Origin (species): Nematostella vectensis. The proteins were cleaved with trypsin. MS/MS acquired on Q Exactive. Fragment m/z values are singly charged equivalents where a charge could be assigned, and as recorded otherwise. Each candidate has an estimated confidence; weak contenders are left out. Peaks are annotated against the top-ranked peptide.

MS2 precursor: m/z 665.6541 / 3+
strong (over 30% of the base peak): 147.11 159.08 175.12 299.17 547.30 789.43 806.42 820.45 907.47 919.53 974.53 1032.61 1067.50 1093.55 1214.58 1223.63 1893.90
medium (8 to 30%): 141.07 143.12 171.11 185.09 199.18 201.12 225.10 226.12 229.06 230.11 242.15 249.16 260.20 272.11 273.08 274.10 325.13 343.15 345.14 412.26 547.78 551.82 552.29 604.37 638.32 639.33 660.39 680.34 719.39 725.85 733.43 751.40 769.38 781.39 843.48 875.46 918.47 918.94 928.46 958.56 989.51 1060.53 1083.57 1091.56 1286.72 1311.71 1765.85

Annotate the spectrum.
141.07 b2-H2O; 147.11 y1; 159.08 b2; 230.11 b3; 260.20 y2; 274.10 internal-DSA; 345.14 b4; 604.37 y6; 719.39 y7; 725.85 y13²⁺; 769.38 y14²⁺; 781.39 b8; 806.42 y8; 907.47 y9; 918.94 y17²⁺; 928.46 b9; 1067.50 y10; 1214.58 y11; 1765.85 y16; 1893.90 y18

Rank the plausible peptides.
TGADLSHVFC[Carbamidomethyl]TSDSASVIK
Est. probability: 99%

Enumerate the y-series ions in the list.
y1, y2, y6, y7, y8, y9, y10, y11, y13, y14, y16, y17 and y18.

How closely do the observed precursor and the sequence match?
The calculated m/z equals 665.6544; accordingly, the error equals -0.5 ppm.